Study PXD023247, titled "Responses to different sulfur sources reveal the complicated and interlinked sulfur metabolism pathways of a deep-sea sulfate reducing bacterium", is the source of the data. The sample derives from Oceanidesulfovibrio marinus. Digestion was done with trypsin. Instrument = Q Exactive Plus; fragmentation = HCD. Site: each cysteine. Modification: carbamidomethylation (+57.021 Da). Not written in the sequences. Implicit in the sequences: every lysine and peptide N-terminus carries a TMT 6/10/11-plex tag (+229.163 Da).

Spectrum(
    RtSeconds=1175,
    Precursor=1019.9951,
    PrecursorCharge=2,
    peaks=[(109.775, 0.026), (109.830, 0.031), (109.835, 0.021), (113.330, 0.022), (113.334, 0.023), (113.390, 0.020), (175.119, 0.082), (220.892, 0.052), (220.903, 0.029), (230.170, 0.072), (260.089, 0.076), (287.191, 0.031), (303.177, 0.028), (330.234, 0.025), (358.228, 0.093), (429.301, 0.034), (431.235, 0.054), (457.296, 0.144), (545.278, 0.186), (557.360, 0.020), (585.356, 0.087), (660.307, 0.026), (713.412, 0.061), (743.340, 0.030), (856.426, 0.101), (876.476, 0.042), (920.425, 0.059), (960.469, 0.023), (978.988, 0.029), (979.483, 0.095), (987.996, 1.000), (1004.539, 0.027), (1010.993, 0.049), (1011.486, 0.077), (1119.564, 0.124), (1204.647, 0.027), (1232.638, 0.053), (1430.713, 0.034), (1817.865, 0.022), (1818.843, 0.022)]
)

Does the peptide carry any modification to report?
Yes, it has oxidation on M10 and deamidation on N11.

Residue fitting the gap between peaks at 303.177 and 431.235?
Peak-to-peak difference 128.058; matches glutamine (Q), residue mass 128.059.

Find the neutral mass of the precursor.
The expression (m/z − 1.00728) × 2 evaluates to 2037.976 Da.

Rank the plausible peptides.
GAVQQYQDIM(ox)N(deam)NQQR
How sure: 98%
Could also be: none

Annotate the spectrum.
y1 (175.12); intact tag (230.17); b1 (287.19); y2 (303.18); a2 (330.23); b2 (358.23); a3 (429.30); y3 (431.24); b3 (457.30); y4 (545.28); a4 (557.36); b4 (585.36); y5 (660.31); b5 (713.41); y6-CH4SO (743.34); y7-CH4SO (856.43); b6 (876.48); y7 (920.43); precursor-CH4SO++ (988.00); b7 (1004.54); precursor-H2O++ (1010.99); precursor-NH3++ (1011.49); b8 (1119.56); a9 (1204.65); b9 (1232.64); b11-CH4SO (1430.71)

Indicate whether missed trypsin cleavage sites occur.
No site was missed.

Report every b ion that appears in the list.
b1, b2, b3, b4, b5, b6, b7, b8 and b9.

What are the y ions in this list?
y1, y2, y3, y4, y5 and y7.